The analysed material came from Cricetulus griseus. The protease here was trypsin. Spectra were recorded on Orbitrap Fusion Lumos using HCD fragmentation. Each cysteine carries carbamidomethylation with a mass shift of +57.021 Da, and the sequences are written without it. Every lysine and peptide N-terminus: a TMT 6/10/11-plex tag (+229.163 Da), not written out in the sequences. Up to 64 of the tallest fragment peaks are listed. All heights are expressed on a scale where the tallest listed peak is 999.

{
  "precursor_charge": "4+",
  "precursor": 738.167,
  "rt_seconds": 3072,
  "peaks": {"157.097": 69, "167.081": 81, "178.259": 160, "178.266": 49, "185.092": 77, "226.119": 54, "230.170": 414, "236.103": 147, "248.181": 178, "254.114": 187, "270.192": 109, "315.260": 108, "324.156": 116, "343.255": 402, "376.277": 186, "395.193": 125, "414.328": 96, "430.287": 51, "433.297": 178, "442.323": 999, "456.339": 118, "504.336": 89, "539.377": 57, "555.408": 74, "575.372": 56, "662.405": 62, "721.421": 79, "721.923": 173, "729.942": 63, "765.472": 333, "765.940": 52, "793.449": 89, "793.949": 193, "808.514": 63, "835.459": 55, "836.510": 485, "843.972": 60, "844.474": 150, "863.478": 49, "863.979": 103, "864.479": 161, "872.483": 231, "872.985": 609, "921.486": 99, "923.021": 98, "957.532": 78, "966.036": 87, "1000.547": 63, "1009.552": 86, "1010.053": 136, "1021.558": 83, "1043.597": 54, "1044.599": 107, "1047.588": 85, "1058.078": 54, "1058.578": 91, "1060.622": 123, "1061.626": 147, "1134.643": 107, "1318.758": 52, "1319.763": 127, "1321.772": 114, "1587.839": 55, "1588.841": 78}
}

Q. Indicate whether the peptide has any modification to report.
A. No modifications to list.

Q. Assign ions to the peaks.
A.
376.28,y1 +K
504.34,y2 +Q
575.37,y3 +A
662.41,y4 +S
1060.62,y8
721.42,y11(2+) +PQR
793.45,y13(2+) +GS
843.97,y14(2+) +T
872.48,y15(2+) +G
343.26,b1 +L
442.32,b2 +V
539.38,b3 +P
765.47,b5 +PE
836.51,b6 +A
1043.60,y8-NH3
835.46,y14-NH3(2+)
863.48,y15-H2O(2+)
315.26,a1
414.33,a2
808.51,a6
157.10,internal-VG
167.08,internal-PS-H2O
185.09,internal-PS
226.12,internal-PQ
324.16,internal-PPE
395.19,internal-PPEA
230.17,intact tag
1061.63,y8 isotope

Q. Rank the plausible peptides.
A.
#1 LVPPEAPSSVGTGSPQRPSLTSAQK (0.99)